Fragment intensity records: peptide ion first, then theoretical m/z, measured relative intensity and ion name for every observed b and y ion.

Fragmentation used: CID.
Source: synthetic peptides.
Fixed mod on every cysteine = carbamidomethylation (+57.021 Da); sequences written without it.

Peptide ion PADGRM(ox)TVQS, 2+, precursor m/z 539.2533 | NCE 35
169.097[2%] "b2"
234.108[9%] "y2"
284.124[7%] "b3"
373.169[2%] "b7²⁺"
422.703[8%] "b8²⁺"
455.208[18%] "y8²⁺"
486.732[100%] "b9²⁺"
490.727[2%] "y9²⁺"
497.247[3%] "b5"
644.282[2%] "b6"
737.361[1%] "y6"
745.330[6%] "b7"
794.383[6%] "y7"
844.398[52%] "b8"
909.409[13%] "y8"
980.447[4%] "y9"

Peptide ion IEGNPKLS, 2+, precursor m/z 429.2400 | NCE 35
219.134[6%] "y2"
243.134[51%] "b2"
300.155[3%] "b3"
347.229[2%] "y3"
372.698[3%] "y7²⁺"
376.719[19%] "b7²⁺"
414.198[19%] "b4"
444.282[22%] "y4"
511.251[2%] "b5"
558.325[5%] "y5"
615.346[100%] "y6"
639.346[10%] "b6"
744.389[13%] "y7"
752.430[13%] "b7"

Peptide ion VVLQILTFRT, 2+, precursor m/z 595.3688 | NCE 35
199.144[5%] "b2"
312.228[4%] "b3"
423.235[3%] "y3"
439.758[3%] "y7²⁺"
440.287[8%] "b4"
496.300[20%] "y8²⁺"
524.283[41%] "y4"
535.840[100%] "b9²⁺"
545.835[6%] "y9²⁺"
553.371[19%] "b5"
637.367[32%] "y5"
666.455[25%] "b6"
750.451[18%] "y6"
878.509[12%] "y7"
991.594[12%] "y8"
1070.672[8%] "b9"

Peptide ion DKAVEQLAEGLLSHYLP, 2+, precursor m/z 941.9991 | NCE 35
671.336[2%] "b6"
746.394[5%] "b14²⁺"
784.420[9%] "b7"
820.438[2%] "y15²⁺"
827.925[52%] "b15²⁺"
855.457[4%] "b8"
884.486[100%] "y16²⁺"
899.499[4%] "y8"
984.500[7%] "b9"
1028.541[4%] "y9"
1099.578[4%] "y10"
1154.605[4%] "b11"
1267.689[4%] "b12"
1354.721[4%] "b13"

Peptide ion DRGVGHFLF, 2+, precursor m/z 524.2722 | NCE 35
279.170[6%] "y2"
311.656[14%] "b6²⁺"
385.191[85%] "b7²⁺"
426.239[2%] "y3"
428.225[29%] "b4"
441.733[100%] "b8²⁺"
466.759[14%] "y8²⁺"
485.247[4%] "b5"
620.319[2%] "y5"
622.306[20%] "b6"
769.374[15%] "b7"
776.409[1%] "y7"
882.458[1%] "b8"

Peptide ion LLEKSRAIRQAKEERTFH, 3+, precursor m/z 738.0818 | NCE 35
534.338[75%] "b9²⁺"
689.337[100%] "y5"
697.933[50%] "b12²⁺"
762.454[75%] "b13²⁺"
818.379[25%] "y6"
826.976[75%] "b14²⁺"

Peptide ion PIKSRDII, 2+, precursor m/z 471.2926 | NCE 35
211.144[23%] "b2"
245.186[7%] "y2"
291.690[2%] "b5²⁺"
339.239[6%] "b3"
349.203[20%] "b6²⁺"
366.224[31%] "y6²⁺"
405.745[100%] "b7²⁺"
422.766[23%] "y7²⁺"
426.271[9%] "b4"
516.314[3%] "y4"
582.372[3%] "b5"
603.346[38%] "y5"
697.399[15%] "b6"
731.441[99%] "y6"
810.483[10%] "b7"
844.525[7%] "y7"

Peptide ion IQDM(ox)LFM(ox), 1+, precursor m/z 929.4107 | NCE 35
313.122[6%] "y2"
357.177[3%] "b3"
426.206[4%] "y3"
504.212[19%] "b4"
573.241[7%] "y4"
617.296[35%] "b5"
688.268[33%] "y5"
764.365[100%] "b6"
816.327[4%] "y6"

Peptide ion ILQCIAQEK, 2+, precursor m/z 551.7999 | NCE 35
227.175[32%] "b2"
276.155[13%] "y2"
294.671[1%] "y5²⁺"
355.234[21%] "b3"
404.214[39%] "y3"
438.716[100%] "y7²⁺"
475.251[40%] "y4"
495.258[25%] "y8²⁺"
515.265[9%] "b4"
588.335[21%] "y5"
628.349[18%] "b5"
699.386[27%] "b6"
748.366[75%] "y6"
827.444[20%] "b7"
876.424[97%] "y7"
956.487[14%] "b8"
989.508[8%] "y8"